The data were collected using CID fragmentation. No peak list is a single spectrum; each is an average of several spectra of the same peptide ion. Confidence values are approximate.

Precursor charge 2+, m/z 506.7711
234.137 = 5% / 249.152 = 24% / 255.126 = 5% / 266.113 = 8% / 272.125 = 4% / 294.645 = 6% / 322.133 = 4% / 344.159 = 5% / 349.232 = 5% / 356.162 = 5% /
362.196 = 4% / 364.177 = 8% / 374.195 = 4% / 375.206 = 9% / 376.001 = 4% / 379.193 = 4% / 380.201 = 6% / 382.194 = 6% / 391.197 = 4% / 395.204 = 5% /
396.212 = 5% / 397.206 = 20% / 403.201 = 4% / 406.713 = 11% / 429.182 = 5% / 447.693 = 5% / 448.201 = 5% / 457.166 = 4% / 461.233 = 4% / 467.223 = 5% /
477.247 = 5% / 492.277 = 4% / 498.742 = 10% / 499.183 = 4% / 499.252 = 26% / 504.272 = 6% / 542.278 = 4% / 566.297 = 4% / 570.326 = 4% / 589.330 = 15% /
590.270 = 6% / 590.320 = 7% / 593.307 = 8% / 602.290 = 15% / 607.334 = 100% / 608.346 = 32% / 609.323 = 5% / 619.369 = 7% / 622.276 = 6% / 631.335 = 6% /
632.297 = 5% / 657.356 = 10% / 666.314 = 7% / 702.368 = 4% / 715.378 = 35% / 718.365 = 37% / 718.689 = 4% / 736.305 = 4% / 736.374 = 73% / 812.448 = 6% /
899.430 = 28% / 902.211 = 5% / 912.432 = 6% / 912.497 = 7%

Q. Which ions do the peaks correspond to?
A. y5 (607.334) | y6 (736.374) | y6-H2O (718.365) | y5 13C (608.346) | y7 (899.430) | a2 (249.152) | y3 (397.206) | y5-H2O (589.330) | internal LYS (364.177) | y5-NH3 (590.320) | y2 (234.137) | internal PLY (374.195) | y4-H2O (492.277) | y3-H2O (379.193) | internal PLYS (461.233)

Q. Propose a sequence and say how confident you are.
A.
1) LYEPLYSK, 99%